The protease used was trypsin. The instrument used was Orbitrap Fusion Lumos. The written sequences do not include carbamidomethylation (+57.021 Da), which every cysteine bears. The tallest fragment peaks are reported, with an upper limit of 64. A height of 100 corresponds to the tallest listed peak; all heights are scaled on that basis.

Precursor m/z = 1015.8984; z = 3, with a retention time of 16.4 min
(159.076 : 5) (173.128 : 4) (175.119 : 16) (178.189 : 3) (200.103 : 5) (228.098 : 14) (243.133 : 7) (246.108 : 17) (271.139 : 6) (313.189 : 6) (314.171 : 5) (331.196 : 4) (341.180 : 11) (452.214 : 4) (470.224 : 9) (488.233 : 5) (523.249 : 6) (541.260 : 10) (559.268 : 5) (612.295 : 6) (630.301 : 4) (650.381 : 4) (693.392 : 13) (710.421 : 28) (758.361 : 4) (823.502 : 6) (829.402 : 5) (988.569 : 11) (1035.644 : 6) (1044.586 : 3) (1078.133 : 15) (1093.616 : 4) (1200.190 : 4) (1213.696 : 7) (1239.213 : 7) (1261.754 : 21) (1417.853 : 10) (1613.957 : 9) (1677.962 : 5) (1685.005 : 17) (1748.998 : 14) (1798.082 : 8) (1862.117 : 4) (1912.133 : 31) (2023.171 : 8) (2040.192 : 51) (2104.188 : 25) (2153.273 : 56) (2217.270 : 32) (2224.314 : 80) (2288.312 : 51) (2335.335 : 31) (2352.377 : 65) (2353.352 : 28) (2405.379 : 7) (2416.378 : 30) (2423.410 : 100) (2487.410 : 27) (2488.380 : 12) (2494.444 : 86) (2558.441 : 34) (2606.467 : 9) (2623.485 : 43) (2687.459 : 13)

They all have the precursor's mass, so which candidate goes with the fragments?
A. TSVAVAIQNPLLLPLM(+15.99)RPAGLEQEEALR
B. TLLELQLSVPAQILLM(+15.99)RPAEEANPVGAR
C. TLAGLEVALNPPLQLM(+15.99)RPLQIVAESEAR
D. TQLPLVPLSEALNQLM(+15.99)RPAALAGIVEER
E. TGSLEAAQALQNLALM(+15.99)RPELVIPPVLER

Best fit: E
Matched b and y ion counts: 5 for A, 2 for B, 1 for C, 2 for D and 24 for E.

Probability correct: 99%
Fragment ions: [(159.076, "b2"), (175.119, "y1"), (228.098, "b3-H2O"), (246.108, "b3"), (271.139, "internal AAQ"), (313.189, "internal QAL"), (314.171, "internal LEA"), (341.180, "b4-H2O"), (470.224, "b5-H2O"), (488.233, "b5"), (541.260, "b6-H2O"), (559.268, "b6"), (612.295, "b7-H2O"), (630.301, "b7"), (693.392, "y6-NH3"), (710.421, "y6"), (758.361, "b8"), (823.502, "y7"), (829.402, "b9"), (988.569, "y17++"), (1035.644, "y9"), (1200.190, "y21-NH3++"), (1261.754, "y11"), (1417.853, "y12"), (1677.962, "y14"), (1685.005, "y15-CH4SO"), (1748.998, "y15"), (1798.082, "y16-CH4SO"), (1862.117, "y16"), (1912.133, "y17-CH4SO"), (2040.192, "y18-CH4SO"), (2104.188, "y18"), (2153.273, "y19-CH4SO"), (2217.270, "y19"), (2224.314, "y20-CH4SO"), (2288.312, "y20"), (2352.377, "y21-CH4SO"), (2416.378, "y21"), (2423.410, "y22-CH4SO"), (2487.410, "y22"), (2494.444, "y23-CH4SO"), (2558.441, "y23"), (2623.485, "y24-CH4SO"), (2687.459, "y24")]